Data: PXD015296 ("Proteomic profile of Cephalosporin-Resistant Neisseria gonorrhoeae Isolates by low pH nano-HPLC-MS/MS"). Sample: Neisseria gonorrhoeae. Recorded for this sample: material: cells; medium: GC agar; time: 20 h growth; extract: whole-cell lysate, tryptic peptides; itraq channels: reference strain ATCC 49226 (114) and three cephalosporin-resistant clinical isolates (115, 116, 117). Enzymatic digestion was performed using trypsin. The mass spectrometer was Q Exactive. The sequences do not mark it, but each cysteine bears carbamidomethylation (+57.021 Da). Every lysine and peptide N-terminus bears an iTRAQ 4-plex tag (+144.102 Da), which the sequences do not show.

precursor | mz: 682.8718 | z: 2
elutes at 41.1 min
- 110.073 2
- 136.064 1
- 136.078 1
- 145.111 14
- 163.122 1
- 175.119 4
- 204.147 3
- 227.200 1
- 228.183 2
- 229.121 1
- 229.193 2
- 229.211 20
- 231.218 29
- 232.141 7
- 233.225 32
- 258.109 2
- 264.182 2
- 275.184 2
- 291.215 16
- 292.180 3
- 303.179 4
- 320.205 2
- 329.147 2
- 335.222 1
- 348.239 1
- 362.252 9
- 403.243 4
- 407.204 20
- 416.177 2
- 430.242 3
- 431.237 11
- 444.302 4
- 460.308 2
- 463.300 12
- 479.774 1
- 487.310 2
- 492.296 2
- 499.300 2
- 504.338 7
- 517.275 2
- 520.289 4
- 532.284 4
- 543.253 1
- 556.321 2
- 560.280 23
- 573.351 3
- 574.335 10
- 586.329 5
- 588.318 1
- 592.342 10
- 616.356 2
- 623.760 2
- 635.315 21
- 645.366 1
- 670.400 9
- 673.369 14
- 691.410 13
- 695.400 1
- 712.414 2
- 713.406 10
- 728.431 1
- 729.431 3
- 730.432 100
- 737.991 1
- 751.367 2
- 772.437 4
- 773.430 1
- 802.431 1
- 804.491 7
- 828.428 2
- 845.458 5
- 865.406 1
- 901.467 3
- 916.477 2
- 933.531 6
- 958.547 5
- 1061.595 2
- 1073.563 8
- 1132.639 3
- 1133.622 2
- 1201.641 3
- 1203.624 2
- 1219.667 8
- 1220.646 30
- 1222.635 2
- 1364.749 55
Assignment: FDIDPEKGR [0.99]
Elemental formula: C55[13C]6H97N15[15N]2O18 | Monoisotopic mass: 1363.7339 Da | Precursor error: -3.6 ppm | Matched intensity: 42% | Backbone bonds with an ion: 7 of 8 | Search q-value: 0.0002 | Order not fixed by the main ion series: P5-E6
Peak identities:
175.119,y1
232.141,y2
504.338,y3
730.432,y5
845.458,y6
958.547,y7
479.774,y7 2+
1073.563,y8
292.180,b1
407.204,b2
520.289,b3
635.315,b4
1133.622,b7
487.310,y3-NH3
616.356,y4-NH3
712.414,y5-H2O
713.406,y5-NH3
828.428,y6-NH3
264.182,a1
492.296,a3
1364.749,precursor
499.300,int PEK
556.321,int PEKG
Likely co-fragmented peptide: SAQEIVETAK [z=2] - y1 291.215, b2 303.179, y2 362.252, b3 431.237, y3 463.300, b4 560.280, y4 592.342, b5 673.369, y5 691.410, b6 772.437, y6 804.491, y7 933.531, y8 1061.595, y9 1132.639